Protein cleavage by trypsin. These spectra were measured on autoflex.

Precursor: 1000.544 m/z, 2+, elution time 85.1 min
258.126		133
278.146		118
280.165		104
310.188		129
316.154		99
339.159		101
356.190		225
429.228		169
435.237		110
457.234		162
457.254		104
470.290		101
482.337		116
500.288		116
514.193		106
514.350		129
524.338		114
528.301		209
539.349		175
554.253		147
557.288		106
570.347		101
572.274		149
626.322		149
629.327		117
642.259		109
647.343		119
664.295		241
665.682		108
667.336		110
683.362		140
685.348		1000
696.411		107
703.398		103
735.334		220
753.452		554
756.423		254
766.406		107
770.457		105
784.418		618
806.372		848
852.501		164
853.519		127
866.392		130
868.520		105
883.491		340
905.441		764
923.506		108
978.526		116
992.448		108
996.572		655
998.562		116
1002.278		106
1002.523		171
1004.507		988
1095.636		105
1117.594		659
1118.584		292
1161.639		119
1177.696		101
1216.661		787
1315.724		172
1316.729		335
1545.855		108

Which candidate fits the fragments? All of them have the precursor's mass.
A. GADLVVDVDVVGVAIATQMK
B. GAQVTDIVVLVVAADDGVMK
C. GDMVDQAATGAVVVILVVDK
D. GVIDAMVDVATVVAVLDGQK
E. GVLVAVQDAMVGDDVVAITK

Answer: B

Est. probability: 0.99
Assignments: 685.35 [b7], 1004.51 [y10], 806.37 [y8], 1216.66 [y12], 905.44 [y9], 1117.59 [y11], 996.57 [b10], 784.42 [b8], 883.49 [b9], 756.42 [a8], 664.30 [y6], 356.19 [b4], 735.33 [y7], 1315.72 [y13], 457.23 [b5], 572.27 [b6], 554.25 [b6-H2O], 667.34 [b7-H2O], 766.41 [b8-H2O], 1095.64 [b11], 1177.70 [b12-NH3]